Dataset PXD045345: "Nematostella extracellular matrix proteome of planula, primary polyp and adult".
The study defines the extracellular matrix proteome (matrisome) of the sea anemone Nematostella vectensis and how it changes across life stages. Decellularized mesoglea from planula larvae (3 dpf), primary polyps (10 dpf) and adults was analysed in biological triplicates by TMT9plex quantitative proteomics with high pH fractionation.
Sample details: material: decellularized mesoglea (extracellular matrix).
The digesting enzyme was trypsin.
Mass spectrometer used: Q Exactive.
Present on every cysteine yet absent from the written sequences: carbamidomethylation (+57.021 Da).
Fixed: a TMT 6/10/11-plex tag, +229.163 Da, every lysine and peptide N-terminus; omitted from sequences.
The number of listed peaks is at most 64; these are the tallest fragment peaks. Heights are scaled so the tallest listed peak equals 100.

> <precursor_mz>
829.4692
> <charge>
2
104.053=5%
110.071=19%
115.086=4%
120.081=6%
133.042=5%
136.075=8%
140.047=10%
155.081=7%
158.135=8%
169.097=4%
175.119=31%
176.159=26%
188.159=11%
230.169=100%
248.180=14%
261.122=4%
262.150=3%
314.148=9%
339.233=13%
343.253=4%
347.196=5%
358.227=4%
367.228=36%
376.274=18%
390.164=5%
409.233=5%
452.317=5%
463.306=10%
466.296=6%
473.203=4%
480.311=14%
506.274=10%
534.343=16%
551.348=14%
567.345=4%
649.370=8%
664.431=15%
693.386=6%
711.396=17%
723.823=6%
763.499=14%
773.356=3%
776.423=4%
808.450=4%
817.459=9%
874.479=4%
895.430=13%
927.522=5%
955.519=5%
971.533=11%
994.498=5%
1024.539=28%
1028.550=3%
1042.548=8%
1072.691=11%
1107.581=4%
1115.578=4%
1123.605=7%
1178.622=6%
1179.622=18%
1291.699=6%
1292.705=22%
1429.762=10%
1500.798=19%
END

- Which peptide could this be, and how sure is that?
  HLALVPYETMVR
Certainty: firm

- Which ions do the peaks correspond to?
  - 104.05: imm M
- 110.07: imm H
- 136.08: imm Y
- 175.12: y1
- 230.17: tag ion
- 339.23: a1
- 367.23: b1
- 390.16: int(PYE)
- 452.32: a2
- 480.31: b2
- 506.27: y4
- 551.35: b3
- 664.43: b4
- 763.50: b5
- 895.43: y7
- 994.50: y8
- 1107.58: y9
- 1178.62: y10
- 1291.70: y11

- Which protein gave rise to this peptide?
  CYRIA/CYRIB Rac1 binding domain-containing protein (NEMVEDRAFT_v1g242616, A7S3J0), residues 975 to 986.

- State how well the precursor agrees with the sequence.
  The theoretical value, m/z 829.4685, yields a relative error of +0.8 ppm.

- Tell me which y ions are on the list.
  y1, y4, y7, y8, y9, y10 and y11.

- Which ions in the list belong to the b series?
  b1, b2, b3, b4 and b5.